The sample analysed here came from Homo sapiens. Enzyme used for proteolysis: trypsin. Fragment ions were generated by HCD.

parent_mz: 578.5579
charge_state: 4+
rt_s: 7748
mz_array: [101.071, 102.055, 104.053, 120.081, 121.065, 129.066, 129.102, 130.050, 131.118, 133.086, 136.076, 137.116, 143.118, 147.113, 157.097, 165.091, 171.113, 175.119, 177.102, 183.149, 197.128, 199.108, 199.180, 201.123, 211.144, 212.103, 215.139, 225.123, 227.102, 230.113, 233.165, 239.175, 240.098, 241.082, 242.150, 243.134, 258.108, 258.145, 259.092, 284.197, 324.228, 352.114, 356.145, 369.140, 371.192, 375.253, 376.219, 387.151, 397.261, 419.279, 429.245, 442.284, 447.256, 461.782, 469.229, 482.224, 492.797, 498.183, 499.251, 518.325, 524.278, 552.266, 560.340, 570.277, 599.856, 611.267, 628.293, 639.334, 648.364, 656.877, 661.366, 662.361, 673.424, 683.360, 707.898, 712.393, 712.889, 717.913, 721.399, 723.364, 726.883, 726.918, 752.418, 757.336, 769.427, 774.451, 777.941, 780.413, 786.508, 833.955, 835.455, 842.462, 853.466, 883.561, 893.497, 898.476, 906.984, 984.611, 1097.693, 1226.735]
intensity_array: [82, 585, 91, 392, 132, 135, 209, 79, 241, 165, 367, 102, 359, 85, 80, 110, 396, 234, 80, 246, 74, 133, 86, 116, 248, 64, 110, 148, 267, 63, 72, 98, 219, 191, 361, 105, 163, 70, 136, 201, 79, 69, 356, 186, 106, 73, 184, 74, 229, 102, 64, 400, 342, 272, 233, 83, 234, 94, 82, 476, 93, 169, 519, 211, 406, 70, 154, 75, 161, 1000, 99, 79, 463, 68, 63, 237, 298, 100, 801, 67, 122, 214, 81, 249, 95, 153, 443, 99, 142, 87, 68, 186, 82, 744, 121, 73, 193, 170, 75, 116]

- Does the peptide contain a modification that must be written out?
  No modification to report.

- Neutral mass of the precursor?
  Mass (neutral) 2310.202 Da, computed as (m/z − 1.00728) × 4.

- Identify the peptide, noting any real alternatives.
  * LQEQEELENYIEHVLLRR (99%)

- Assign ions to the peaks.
  656.88 is y10(2+) | 721.40 is y11(2+) | 102.06 is immonium E | 518.33 is y8(2+) | 777.94 is y12(2+) | 599.86 is y9(2+) | 136.08 is immonium Y | 242.15 is b2 | 712.89 is y11-NH3(2+) | 461.78 is y7(2+) | 757.34 is b6 | 712.39 is y11-H2O(2+) | 175.12 is y1 | 397.26 is y6(2+) | 906.98 is y14(2+) | 842.46 is y13(2+) | 369.14 is int EQE-H2O | 648.36 is y10-NH3(2+) | 628.29 is b5 | 225.12 is b2-NH3 | 371.19 is b3 | 769.43 is y12-NH3(2+) | 833.96 is y13-NH3(2+) | 482.22 is b4-NH3 | 101.07 is immonium Q | 499.25 is b4 | 387.15 is int EQE | 898.48 is y14-NH3(2+) | 611.27 is b5-NH3

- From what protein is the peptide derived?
  Neurosecretory protein VGF (VGF, O15240), residues 597 to 614.

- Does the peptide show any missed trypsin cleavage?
  The missed-cleavage count is 1, with no cut after R17.

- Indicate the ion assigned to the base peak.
  m/z 656.877, ion y10(2+), the last 10 residues (NYIEHVLLRR), charge 2+.